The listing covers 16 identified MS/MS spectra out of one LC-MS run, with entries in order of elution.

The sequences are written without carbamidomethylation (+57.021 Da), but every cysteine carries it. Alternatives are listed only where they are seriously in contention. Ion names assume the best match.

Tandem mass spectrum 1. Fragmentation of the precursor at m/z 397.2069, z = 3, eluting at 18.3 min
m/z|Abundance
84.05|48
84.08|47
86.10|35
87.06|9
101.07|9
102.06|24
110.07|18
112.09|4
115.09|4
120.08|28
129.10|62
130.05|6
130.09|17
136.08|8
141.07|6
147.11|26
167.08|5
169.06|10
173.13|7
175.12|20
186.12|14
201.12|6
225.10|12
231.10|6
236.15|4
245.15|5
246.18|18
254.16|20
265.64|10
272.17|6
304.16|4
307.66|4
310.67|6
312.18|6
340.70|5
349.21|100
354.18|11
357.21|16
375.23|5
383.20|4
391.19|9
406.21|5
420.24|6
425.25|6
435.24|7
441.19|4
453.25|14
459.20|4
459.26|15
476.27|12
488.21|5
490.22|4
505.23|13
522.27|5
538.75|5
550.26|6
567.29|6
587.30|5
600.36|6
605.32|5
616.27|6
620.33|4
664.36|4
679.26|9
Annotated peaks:
ion	m/z
imm E-H2O	84.05
imm K-NH3	84.08
imm N	87.06
a1	102.06
y1-H2O	129.10
y1-NH3	130.09
y1	147.11
b2-H2O	169.06
y2	246.18
b4-H2O	354.18
y3-H2O	357.21
y3	375.23
b5-H2O	453.25
y4	476.27
b6-H2O	567.29
y5-H2O	587.30
y5	605.32
Peptide candidates: {"EGGKVNETEVK": "high"}
Matched intensity: 41%
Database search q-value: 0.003
Observed mass: 1188.599 Da

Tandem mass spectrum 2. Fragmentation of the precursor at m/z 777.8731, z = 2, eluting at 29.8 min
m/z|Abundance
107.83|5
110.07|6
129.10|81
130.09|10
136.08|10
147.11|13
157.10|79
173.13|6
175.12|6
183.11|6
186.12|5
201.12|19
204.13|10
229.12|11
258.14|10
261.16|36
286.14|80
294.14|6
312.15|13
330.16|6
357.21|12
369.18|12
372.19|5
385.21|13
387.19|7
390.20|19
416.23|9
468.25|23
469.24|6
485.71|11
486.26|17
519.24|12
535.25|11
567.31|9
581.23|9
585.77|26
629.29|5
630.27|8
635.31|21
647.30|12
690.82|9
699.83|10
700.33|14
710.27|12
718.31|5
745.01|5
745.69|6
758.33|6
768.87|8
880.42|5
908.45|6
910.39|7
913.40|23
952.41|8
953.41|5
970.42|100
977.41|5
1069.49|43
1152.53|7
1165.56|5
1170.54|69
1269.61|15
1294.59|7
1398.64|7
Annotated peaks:
ion	m/z
imm H	110.07
a2	129.10
y1-NH3	130.09
y1	147.11
b2	157.10
VT-CO internal	173.13
VT-H2O internal	183.11
y2-H2O	186.12
VT internal	201.12
y2	204.13
VE internal	229.12
a3	258.14
y3	261.16
b3	286.14
EVT-H2O internal	312.15
EVT internal	330.16
a4	357.21
y4-H2O	372.19
b4	385.21
y4	390.20
b5-H2O	468.25
y9^2	485.71
y5	519.24
y10^2	535.25
b6-H2O	567.31
y11^2	585.77
y6-H2O	629.29
y6-NH3	630.27
y12^2	635.31
y6	647.30
y13-H2O^2	690.82
y13^2	699.83
y13^2 13C	700.33
y7-H2O	758.33
parent-H2O^2	768.87
b9	908.45
y8	913.40
y9-H2O	952.41
y9	970.42
y10	1069.49
y11-H2O	1152.53
y11	1170.54
y12	1269.61
b12	1294.59
y13	1398.64
Peptide candidates: {"GVEVTVGHEQEEGGK": "high"}
Matched intensity: 86%
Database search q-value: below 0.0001
Observed mass: 1553.732 Da

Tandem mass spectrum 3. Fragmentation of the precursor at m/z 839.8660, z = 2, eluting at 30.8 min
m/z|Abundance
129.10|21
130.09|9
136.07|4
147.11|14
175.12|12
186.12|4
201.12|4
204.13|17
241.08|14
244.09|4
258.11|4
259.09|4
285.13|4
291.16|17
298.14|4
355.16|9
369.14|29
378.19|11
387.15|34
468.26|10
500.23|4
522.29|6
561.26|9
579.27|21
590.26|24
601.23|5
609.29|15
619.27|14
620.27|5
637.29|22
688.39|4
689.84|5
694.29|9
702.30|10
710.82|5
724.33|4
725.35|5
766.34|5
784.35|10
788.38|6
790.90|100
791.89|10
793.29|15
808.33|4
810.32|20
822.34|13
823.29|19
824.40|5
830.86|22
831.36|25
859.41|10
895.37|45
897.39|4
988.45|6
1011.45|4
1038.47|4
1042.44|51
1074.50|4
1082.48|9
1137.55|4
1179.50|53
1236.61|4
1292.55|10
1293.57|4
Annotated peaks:
ion	m/z
y1-H2O	129.10
y1-NH3	130.09
y1	147.11
y2-H2O	186.12
y2	204.13
b2-H2O	241.08
EQ internal	258.11
b2	259.09
HF internal	285.13
y3	291.16
b3-H2O	369.14
y4	378.19
b3	387.15
b4	500.23
y6-H2O	561.26
y6	579.27
y11^2	590.26
b5-H2O	619.27
b5-NH3	620.27
b5	637.29
y7	694.29
y13-NH3^2	702.30
y13^2	710.82
b6-H2O	766.34
b6	784.35
y8	808.33
parent-H2O^2	830.86
parent-NH3^2	831.36
y9	895.37
y10	1042.44
y11	1179.50
Peptide candidates: {"EEQIHFSNDSNSSGK": "high"}
Matched intensity: 60%
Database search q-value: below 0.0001
Observed mass: 1677.717 Da

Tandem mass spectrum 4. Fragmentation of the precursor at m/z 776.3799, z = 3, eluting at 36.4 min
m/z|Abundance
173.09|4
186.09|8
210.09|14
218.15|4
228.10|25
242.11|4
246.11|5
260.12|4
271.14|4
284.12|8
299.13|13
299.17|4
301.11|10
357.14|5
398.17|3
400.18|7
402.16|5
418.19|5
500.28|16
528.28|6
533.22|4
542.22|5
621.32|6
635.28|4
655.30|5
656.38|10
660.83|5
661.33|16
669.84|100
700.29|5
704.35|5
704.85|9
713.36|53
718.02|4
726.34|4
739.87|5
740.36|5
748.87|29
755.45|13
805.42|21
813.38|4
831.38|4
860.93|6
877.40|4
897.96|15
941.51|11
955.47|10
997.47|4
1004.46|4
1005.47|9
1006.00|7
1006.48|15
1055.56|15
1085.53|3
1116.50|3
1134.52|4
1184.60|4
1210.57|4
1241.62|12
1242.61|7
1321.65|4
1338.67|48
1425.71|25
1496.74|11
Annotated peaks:
ion	m/z
AT internal	173.09
GQ internal	186.09
y2	218.15
b3-H2O	228.10
SPG internal	242.11
b3	246.11
SAT internal	260.12
PGE internal	284.12
b4-H2O	299.13
GQL internal	299.17
DGQ internal	301.11
PGEN internal	398.17
b5-H2O	400.18
TDGQ internal	402.16
b5	418.19
y5	500.28
y10^2	528.28
b6	533.22
y12^2	621.32
y6	656.38
y13-H2O^2	660.83
y13-NH3^2	661.33
y13^2	669.84
b8-H2O	700.29
y14-H2O^2	704.35
y14-NH3^2	704.85
y14^2	713.36
y15-H2O^2	739.87
y15-NH3^2	740.36
y15^2	748.87
y7	755.45
y16^2	805.42
b9	831.38
y17-NH3^2	860.93
y18^2	897.96
y9	941.51
y19^2	955.47
y20-NH3^2	997.47
y10	1055.56
y11	1184.60
y12	1241.62
y13-NH3	1321.65
y13	1338.67
y14	1425.71
y15	1496.74
Peptide candidates: {"ASSATDGQLASPGENGEVRPGQAK": "high"}
Matched intensity: 84%
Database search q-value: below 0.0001
Observed mass: 2326.118 Da

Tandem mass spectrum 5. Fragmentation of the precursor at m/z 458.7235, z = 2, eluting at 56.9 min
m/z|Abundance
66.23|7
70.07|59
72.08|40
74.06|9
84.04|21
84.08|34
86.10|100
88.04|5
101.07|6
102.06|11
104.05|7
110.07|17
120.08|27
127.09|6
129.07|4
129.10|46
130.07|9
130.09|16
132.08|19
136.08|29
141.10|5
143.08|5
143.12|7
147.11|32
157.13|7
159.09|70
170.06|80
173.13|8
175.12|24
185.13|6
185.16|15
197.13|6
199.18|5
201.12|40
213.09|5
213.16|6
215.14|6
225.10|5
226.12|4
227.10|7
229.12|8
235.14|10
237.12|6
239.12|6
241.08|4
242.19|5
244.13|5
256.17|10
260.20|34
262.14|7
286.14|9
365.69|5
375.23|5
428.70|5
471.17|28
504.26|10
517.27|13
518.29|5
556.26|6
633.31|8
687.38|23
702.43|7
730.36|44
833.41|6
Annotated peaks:
ion	m/z
imm P	70.07
imm E-H2O	84.04
imm K-NH3	84.08
imm L/I	86.10
imm D	88.04
imm E	102.06
y1-H2O	129.10
y1-NH3	130.09
y1	147.11
imm W	159.09
y2-H2O	242.19
y2	260.20
y6^2	365.69
y3	375.23
PEED internal	471.17
y4	504.26
y5	633.31
y6	730.36
Peptide candidates: {"WPEEDLK": "high"}
Matched intensity: 49%
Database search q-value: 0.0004
Observed mass: 915.432 Da

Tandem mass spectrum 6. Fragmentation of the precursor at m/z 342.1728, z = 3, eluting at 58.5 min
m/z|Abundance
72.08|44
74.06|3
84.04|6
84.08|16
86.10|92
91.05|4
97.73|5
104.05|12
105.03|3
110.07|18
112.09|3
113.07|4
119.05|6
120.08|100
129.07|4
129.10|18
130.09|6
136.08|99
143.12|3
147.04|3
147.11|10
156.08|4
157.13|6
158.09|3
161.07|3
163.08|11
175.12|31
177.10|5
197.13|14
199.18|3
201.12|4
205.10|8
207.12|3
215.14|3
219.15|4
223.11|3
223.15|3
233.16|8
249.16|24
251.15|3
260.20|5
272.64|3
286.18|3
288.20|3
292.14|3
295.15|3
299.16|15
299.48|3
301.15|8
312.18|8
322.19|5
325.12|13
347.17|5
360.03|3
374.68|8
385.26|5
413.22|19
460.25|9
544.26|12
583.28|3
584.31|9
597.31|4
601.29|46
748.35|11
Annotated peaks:
ion	m/z
imm T	74.06
imm L/I	86.10
imm M	104.05
imm H	110.07
imm R-NH3	112.09
imm F	120.08
imm Y	136.08
y1-NH3	158.09
y1	175.12
FG-CO internal	177.10
FG internal	205.10
y3^2	207.12
a2	249.16
y4^2	272.64
y5-H2O^2	292.14
y2-NH3	295.15
y5^2	301.15
y2	312.18
y6^2	374.68
y3	413.22
y4	544.26
y5-H2O	583.28
y5	601.29
y6	748.35
Peptide candidates: {"YIFGMTHR": "high"}
Matched intensity: 65%
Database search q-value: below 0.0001
Observed mass: 1023.497 Da

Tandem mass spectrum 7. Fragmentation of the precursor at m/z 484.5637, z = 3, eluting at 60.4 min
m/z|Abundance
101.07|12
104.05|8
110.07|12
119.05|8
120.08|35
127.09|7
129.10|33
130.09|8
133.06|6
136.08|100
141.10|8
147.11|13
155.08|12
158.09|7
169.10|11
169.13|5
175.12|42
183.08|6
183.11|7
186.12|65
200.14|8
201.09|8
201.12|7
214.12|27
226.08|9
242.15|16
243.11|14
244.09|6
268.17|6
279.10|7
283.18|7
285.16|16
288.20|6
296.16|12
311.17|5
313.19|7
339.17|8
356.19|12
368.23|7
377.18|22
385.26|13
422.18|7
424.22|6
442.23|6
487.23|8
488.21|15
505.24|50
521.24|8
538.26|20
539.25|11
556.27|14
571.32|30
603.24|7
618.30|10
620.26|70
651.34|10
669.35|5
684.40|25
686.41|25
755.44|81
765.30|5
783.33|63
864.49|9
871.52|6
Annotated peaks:
ion	m/z
imm Q	101.07
imm Y	136.08
y1-NH3	158.09
y1	175.12
b2-H2O	183.08
b2	201.09
LQ internal	242.15
QN internal	243.11
DQ internal	244.09
YD internal	279.10
b3-H2O	296.16
ALQ internal	313.19
LQN internal	356.19
y3	377.18
b4-H2O	424.22
b4	442.23
y4-H2O	487.23
y4-NH3	488.21
y4	505.24
b5-H2O	538.26
b5-NH3	539.25
b5	556.27
y5-NH3	603.24
y5	620.26
b6-H2O	651.34
b6	669.35
y6	783.33
Peptide candidates: {"EALQNIYDQSDR": "high"}
Matched intensity: 50%
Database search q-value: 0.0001
Observed mass: 1450.669 Da

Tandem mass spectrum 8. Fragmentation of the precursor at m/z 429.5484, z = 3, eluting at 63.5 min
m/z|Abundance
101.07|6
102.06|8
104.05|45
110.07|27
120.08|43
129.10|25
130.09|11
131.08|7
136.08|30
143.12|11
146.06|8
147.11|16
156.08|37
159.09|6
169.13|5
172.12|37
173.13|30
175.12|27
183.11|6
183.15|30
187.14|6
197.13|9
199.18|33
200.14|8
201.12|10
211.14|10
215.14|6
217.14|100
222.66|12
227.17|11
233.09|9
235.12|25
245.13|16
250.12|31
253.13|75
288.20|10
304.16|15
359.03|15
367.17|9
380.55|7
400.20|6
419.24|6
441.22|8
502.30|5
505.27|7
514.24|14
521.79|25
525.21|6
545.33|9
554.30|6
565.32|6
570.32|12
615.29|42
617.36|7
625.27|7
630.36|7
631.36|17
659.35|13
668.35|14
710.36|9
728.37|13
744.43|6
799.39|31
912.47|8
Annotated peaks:
ion	m/z
imm E	102.06
imm M	104.05
imm H	110.07
imm Y	136.08
y1	175.12
a2	250.12
y2	304.16
y3	441.22
y8^2	505.27
y4	554.30
y5	668.35
y6	799.39
y7	912.47
Peptide candidates: {"NYPIMNLHER": "high"}
Matched intensity: 23%
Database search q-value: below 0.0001
Observed mass: 1285.623 Da

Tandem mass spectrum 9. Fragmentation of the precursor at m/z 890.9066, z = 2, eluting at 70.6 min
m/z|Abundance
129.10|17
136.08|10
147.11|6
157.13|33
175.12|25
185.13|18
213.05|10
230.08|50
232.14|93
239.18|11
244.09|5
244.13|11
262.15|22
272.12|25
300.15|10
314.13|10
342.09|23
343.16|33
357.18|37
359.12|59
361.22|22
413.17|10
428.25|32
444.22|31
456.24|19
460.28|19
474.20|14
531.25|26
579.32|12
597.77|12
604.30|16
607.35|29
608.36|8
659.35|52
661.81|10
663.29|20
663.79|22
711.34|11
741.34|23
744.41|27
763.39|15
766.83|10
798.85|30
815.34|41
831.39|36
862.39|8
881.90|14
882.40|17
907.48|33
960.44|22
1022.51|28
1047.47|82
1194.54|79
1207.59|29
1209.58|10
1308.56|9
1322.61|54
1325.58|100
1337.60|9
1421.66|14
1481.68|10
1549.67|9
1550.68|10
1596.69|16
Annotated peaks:
ion	m/z
a2	157.13
y1	175.12
b2	185.13
y2	232.14
DK internal	244.13
DGV internal	272.12
b3	300.15
b4	357.18
a5	428.25
y4	444.22
b5	456.24
y5	531.25
y11^2	597.77
y6	659.35
y12^2	663.29
y12^2 13C	663.79
y14^2	741.34
b15-NH3^2	766.83
y15^2	798.85
y8	831.39
parent-H2O^2	881.90
parent-NH3^2	882.40
y9	960.44
y10	1047.47
y11	1194.54
y12	1325.58
b13	1337.60
y14	1481.68
b15	1549.67
b15 13C	1550.68
y15	1596.69
Peptide candidates: {"AIDGVMFSEGDKSPDGR": "fairly high"}
Matched intensity: 58%
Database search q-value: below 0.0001
Observed mass: 1779.799 Da

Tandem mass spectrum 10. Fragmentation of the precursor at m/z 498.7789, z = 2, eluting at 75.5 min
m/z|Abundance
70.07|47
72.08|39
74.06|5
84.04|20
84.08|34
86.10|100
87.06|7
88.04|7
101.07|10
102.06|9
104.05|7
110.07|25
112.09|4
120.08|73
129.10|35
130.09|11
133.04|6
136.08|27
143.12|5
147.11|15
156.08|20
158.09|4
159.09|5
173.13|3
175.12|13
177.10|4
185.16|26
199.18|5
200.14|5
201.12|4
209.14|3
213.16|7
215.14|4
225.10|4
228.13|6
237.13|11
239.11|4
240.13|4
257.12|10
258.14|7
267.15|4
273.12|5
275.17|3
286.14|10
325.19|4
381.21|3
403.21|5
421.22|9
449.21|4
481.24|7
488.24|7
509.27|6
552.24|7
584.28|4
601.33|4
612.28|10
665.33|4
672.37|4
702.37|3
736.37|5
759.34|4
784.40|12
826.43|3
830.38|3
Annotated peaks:
ion	m/z
imm V	72.08
imm Q-NH3	84.04
imm K-NH3	84.08
imm L/I	86.10
imm Q	101.07
imm F	120.08
y1-H2O	129.10
y1-NH3	130.09
y1	147.11
a2	185.16
b2	213.16
QAG internal	257.12
y3	381.21
y5	509.27
y7	784.40
Peptide candidates: {"VIFQAGFSK": "fairly high"}
Matched intensity: 52%
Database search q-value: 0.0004
Observed mass: 995.543 Da

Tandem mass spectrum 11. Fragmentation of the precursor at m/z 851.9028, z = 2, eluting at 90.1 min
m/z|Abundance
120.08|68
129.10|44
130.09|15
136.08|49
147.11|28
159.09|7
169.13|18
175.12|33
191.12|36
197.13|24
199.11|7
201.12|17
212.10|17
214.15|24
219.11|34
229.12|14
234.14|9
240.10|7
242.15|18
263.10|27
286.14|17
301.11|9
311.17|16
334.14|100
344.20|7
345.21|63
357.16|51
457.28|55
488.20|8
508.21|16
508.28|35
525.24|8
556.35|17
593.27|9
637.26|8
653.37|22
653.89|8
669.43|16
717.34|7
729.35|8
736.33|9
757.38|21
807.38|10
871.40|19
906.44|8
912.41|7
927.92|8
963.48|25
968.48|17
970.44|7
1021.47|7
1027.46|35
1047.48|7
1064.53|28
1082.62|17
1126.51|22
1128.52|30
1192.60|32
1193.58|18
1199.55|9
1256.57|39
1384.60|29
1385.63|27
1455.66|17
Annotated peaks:
ion	m/z
imm F	120.08
y1-H2O	129.10
y1-NH3	130.09
imm Y	136.08
y1	147.11
a2	191.12
PT internal	199.11
DL-CO internal	201.12
b2	219.11
DL internal	229.12
LGA internal	242.15
FD internal	263.10
DLG internal	286.14
b3	334.14
y3	345.21
y4	508.28
y15-H2O^2	807.38
y7	871.40
y9-CH4SO	963.48
y8	970.44
y9	1027.46
y10-CH4SO	1064.53
y10	1128.52
y11	1199.55
y12	1256.57
b14	1455.66
Peptide candidates: {"AFDLGATGVM[+15.9949]TDYPTK": "high"}
Matched intensity: 55%
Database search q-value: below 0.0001
Observed mass: 1701.791 Da

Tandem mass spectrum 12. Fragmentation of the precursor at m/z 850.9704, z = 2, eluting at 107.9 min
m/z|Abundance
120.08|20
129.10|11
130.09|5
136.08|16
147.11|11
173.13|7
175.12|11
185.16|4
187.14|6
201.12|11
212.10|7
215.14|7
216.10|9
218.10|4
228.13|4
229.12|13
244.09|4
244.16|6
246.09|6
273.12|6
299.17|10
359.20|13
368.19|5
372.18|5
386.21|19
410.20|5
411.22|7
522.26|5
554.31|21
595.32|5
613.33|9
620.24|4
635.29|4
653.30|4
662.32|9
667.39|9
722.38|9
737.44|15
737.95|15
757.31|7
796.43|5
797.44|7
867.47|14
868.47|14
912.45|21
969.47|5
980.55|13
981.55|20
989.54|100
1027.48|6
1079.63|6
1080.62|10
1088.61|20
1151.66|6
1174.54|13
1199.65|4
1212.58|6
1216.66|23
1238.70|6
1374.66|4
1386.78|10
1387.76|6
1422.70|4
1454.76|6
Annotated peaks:
ion	m/z
imm Y	136.08
y1	175.12
SQG internal	273.12
QGL internal	299.17
y3	359.20
b4	372.18
y4	522.26
b6-H2O	595.32
b6	613.33
y6	722.38
y9	989.54
y10	1088.61
y11-NH3	1199.65
y11	1216.66
y13	1386.78
Peptide candidates: {"VSQGLQVPAVSLYPSR": "high"}
Matched intensity: 36%
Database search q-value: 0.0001
Observed mass: 1699.926 Da

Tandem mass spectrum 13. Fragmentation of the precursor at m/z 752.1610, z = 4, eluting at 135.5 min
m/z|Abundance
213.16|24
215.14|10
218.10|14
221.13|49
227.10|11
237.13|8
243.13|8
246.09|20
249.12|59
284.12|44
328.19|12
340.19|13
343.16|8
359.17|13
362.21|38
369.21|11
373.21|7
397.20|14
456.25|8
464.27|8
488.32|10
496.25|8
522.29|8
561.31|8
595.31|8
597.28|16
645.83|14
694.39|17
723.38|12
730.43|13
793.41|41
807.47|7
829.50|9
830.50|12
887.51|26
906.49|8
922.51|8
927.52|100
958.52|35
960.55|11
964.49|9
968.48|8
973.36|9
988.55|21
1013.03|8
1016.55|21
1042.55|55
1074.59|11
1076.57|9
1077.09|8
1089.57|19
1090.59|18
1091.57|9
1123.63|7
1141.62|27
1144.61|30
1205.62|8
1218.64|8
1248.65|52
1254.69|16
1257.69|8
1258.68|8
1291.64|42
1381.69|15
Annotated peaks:
ion	m/z
b3	284.12
PEL internal	340.19
PSSA internal	343.16
a4	369.21
b4	397.20
PSSAL internal	456.25
y4	496.25
y5	597.28
y7	793.41
y8	906.49
y18^2	958.52
y20^2	1076.57
b11	1090.59
y12	1248.65
Peptide candidates: {"GPELSLASVHVPLESIKPSSALPVTAYDK": "fairly high"}
Matched intensity: 24%
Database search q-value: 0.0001
Observed mass: 3004.615 Da

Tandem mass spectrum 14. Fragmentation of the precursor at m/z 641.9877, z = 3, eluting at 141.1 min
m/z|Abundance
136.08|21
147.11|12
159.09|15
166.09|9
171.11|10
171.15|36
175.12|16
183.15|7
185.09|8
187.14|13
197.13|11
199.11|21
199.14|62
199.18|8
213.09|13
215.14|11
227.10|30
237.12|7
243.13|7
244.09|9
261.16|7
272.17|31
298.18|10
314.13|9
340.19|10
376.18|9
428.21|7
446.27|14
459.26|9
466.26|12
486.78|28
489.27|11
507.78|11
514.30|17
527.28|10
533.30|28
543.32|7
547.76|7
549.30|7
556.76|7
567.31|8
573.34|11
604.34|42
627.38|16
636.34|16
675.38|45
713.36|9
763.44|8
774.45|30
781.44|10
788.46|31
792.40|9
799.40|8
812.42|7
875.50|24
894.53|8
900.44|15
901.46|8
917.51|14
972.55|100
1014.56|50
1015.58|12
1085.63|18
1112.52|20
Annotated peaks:
ion	m/z
imm Y	136.08
y1	147.11
imm W	159.09
b2	171.11
y3	376.18
y4	489.27
b5	527.28
y9-H2O^2	547.76
y9^2	556.76
y5	636.34
b6	713.36
y6	799.40
b7	812.42
y7	900.44
y9	1112.52
Peptide candidates: {"VADQLWVPDTYFLNDK": "high"}
Matched intensity: 16%
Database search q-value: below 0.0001
Observed mass: 1922.941 Da
Probable second peptide in the scan: LTTPATLTLPEIAASGLTR, charge 3, m/z 642.70; its peaks: y1 175.12, b2 215.14, y4 446.27, y5 533.30, y6 604.34, y7 675.38, y8 788.46, y9 917.51, y10 1014.56

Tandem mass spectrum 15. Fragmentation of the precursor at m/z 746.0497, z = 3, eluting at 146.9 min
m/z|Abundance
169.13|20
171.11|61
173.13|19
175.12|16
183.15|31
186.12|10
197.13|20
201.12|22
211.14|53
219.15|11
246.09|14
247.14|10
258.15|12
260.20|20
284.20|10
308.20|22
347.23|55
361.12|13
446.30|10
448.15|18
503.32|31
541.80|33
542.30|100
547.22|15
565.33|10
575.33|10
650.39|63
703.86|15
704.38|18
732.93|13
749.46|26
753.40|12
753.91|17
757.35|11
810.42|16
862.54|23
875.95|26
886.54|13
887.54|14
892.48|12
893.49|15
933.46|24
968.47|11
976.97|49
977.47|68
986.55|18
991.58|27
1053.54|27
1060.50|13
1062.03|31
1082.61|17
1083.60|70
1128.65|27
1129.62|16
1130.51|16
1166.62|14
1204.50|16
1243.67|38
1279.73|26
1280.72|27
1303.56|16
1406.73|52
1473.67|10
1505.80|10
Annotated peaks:
ion	m/z
b2	171.11
LS-CO internal	173.13
LS internal	201.12
VF-CO internal	219.15
MN internal	246.09
VF internal	247.14
GLS internal	258.15
y2	260.20
b3	284.20
y3	347.23
DMN internal	361.12
y4	446.30
SDMN internal	448.15
y5	503.32
y6	650.39
y12^2	703.86
y7	749.46
y13^2	753.40
y13^2 13C	753.91
y14^2	810.42
y8	862.54
y15^2	875.95
y16^2	933.46
y17-NH3^2	968.47
y17^2	976.97
y17^2 13C	977.47
y9	991.58
y19^2	1062.03
y10	1128.65
y11	1243.67
y12	1406.73
y13	1505.80
Peptide candidates: {"LGLSDMNVYDHELVFGVSLK": "high"}
Matched intensity: 54%
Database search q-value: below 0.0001
Observed mass: 2235.127 Da

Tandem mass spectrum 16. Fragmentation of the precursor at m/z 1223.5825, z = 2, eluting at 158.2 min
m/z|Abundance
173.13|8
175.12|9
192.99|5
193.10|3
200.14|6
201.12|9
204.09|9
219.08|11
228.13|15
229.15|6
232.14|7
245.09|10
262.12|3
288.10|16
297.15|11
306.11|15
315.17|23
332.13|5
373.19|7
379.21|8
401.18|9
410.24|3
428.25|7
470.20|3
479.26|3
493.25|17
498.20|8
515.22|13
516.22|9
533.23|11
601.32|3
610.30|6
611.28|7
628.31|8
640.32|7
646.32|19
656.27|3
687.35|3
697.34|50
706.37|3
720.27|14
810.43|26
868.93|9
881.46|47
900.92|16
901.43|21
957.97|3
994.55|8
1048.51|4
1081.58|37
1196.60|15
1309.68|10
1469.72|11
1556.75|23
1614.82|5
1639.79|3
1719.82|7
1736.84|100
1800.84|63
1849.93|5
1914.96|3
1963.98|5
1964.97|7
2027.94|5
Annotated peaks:
ion	m/z
SI-CO internal	173.13
y1	175.12
IN-CO internal	200.14
SI internal	201.12
b2	219.08
IN internal	228.13
y2	232.14
PM[+15.9949] internal	245.09
FN internal	262.12
b3-H2O	288.10
SIN-H2O internal	297.15
b3	306.11
SIN internal	315.17
PM[+15.9949]S internal	332.13
y3	379.21
b4-H2O	401.18
SINL internal	428.25
y4	493.25
b5-H2O	515.22
b5-NH3	516.22
b5	533.23
b6-H2O	628.31
y5	640.32
b6	646.32
y6	697.34
PM[+15.9949]SCLD internal	720.27
y7	810.43
y16-CH4SO^2	868.93
y8	881.46
y16^2	900.92
y16^2 13C	901.43
y9	994.55
y10	1081.58
y11	1196.60
y12	1309.68
y13	1469.72
y14	1556.75
y15-CH4SO	1639.79
y16-CH4SO	1736.84
y16	1800.84
y17-CH4SO	1849.93
y18	2027.94
Peptide candidates: {"SMSINLPM[+15.9949]SCLDSIALGFNFGR": "high"}
Matched intensity: 87%
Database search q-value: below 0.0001
Observed mass: 2445.150 Da

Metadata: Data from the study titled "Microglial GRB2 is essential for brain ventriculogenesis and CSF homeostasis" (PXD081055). Source organism: Mus musculus. Sample conditions: material: whole brain; genotype: microglia-specific Grb2 knockout (Cx3cr1-Cre Grb2 fl/fl); health: hydrocephalus. Proteins were proteolysed with trypsin. Spectra from Q Exactive Plus, fragmentation method HCD.